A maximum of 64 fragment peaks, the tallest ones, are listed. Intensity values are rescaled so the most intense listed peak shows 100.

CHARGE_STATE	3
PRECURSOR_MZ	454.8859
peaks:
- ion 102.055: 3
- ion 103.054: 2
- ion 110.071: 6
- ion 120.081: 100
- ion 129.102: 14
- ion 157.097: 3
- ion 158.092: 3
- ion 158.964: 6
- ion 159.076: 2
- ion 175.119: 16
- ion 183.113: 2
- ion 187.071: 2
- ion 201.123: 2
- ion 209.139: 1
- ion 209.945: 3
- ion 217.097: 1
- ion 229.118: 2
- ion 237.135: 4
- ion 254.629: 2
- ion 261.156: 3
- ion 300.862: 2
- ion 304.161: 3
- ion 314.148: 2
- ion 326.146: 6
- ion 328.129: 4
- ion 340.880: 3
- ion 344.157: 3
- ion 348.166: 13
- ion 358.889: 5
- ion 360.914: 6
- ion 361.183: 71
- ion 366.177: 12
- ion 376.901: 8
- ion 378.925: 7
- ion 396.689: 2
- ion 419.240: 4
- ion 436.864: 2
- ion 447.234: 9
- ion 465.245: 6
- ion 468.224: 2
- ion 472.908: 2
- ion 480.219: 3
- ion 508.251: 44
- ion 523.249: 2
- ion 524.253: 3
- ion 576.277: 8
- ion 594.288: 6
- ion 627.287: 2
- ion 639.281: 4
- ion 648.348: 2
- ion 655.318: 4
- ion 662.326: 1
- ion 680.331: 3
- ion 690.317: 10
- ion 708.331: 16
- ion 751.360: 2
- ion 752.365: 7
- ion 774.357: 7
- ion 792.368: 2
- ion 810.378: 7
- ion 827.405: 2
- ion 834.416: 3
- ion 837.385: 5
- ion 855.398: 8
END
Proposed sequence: EVHVENFFGER
P(correct): 99%
Could also be: none in contention
Elemental formula: C61H87N17O19
Error: -0.4 ppm
Intensity explained: 74%
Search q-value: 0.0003
From protein: Large ribosomal subunit protein uL6 (rpl6p, A0A060HGG4)
Location: 112-122
Measured neutral mass: 1361.636 Da
Labelled peaks: imm(F) = 120.081, y3 = 361.183, y4 = 508.251, y1 = 175.119, b6 = 708.331, b3-H2O = 348.166, b3 = 366.177, b6-H2O = 690.317, b4-H2O = 447.234, b5-H2O = 576.277, b7 = 855.398, b5 = 594.288, b4 = 465.245, imm(H) = 110.071, b7-H2O = 837.385, internal-VH = 237.135, y5 = 655.318, y3-NH3 = 344.157, y1-NH3 = 158.092, y2 = 304.161, a1 = 102.055, internal-HVEN = 480.219, a6 = 680.331, y4 2+ = 254.629, b2 = 229.118, a2 = 201.123, internal-GE = 187.071, internal-GE-CO = 159.076, a7 = 827.405, internal-VH-CO = 209.139

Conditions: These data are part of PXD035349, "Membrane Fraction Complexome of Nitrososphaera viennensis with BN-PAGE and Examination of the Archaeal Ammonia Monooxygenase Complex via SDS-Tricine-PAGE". Organism(s): Nitrososphaera viennensis EN76. Sample details: strain: EN76; material: membrane fraction; medium: freshwater medium with ammonium chloride and pyruvate; setting: continuous bioreactor culture; extract: n-dodecyl-beta-D-maltoside solubilised membrane proteins, gel bands. The proteins underwent trypsin digestion. Data acquired on Q Exactive HF. Charge deconvolution was applied to those fragments whose charge was readable.